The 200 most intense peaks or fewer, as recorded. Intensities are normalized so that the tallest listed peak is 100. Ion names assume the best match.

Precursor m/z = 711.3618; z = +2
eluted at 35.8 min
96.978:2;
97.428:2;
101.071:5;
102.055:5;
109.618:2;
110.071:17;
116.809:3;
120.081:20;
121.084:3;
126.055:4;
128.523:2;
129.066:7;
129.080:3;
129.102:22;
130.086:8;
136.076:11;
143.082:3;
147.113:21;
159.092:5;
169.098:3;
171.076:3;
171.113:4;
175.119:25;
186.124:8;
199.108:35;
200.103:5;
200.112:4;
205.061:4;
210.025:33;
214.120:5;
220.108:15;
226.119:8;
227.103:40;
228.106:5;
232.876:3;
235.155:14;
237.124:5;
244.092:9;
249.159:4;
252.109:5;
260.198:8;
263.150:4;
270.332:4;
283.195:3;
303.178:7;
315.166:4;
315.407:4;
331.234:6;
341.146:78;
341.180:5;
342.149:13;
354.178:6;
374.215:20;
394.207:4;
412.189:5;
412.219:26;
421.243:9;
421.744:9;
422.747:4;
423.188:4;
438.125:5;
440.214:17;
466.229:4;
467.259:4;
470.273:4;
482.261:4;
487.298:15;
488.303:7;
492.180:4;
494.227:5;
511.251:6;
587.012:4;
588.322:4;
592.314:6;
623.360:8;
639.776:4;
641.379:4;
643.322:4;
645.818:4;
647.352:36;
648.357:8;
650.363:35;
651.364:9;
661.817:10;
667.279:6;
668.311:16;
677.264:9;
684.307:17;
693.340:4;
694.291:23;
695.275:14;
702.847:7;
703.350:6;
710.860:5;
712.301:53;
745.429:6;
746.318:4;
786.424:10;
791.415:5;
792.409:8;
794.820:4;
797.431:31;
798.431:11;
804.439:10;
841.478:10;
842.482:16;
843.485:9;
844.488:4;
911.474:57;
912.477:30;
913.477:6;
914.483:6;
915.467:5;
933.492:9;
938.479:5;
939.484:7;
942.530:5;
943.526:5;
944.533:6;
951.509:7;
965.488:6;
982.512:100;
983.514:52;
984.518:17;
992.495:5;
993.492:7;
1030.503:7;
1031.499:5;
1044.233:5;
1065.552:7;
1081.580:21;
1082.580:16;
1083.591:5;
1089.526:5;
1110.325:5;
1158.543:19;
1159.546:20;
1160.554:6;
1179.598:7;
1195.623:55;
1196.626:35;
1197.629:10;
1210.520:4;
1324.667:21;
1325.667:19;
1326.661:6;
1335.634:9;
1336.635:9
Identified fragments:
  175.119 y1
  303.178 y2
  374.215 y3
  487.298 y4
  650.363 y5
  797.431 y6
  911.474 y7
  982.512 y8
  1081.580 y9
  1195.623 y10
  1324.667 y11
  227.103 b2
  341.146 b3
  440.214 b4
  511.251 b5
  470.273 y4-NH3
  965.488 y8-NH3
  423.188 b4-NH3
  494.227 b5-NH3
  1030.503 b9-H2O
  199.108 a2
  412.219 a4
  702.847 parent-NH3 2+
  171.113 int(VA)
  186.124 int(NV-CO)
  200.103 int(AQ)
  214.120 int(NV)
  244.092 int(EN)
  101.071 immonium Q
  102.055 immonium E
  120.081 immonium F
  136.076 immonium Y
  121.084 immonium F isotope
  200.112 a2 isotope
  228.106 b2 isotope
  342.149 b3 isotope
  488.303 y4 isotope
  651.364 y5 isotope
  703.350 parent-NH3 2+ isotope
  798.431 y6 isotope
  912.477 y7 isotope
  913.477 y7 2nd isotope
  914.483 y7 3rd isotope
  983.514 y8 isotope
  984.518 y8 2nd isotope
  1031.499 b9-H2O isotope
  1082.580 y9 isotope
  1083.591 y9 2nd isotope
  1196.626 y10 isotope
  1197.629 y10 2nd isotope
  1325.667 y11 isotope
  1326.661 y11 2nd isotope
Assignment: PENVANFYIAQR
Reliability: 0.99
Elemental formula: C64H96N18O19
Precursor error: -0.6 ppm
Matched intensity: 55%
Backbone bonds with an ion: 11 of 11
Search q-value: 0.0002
Precursor neutral mass: 1420.709 Da
Stretches of unproven order: none

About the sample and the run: The sample under study is from Prevotella intermedia ATCC 25611 = DSM 20706. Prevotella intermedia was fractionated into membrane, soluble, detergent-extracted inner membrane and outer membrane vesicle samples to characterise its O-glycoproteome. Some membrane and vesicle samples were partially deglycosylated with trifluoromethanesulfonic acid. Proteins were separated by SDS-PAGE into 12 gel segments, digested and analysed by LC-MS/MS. Experimental condition: strain: ATCC 25611. Digestion: trypsin. The peptides were measured on Orbitrap Fusion Lumos.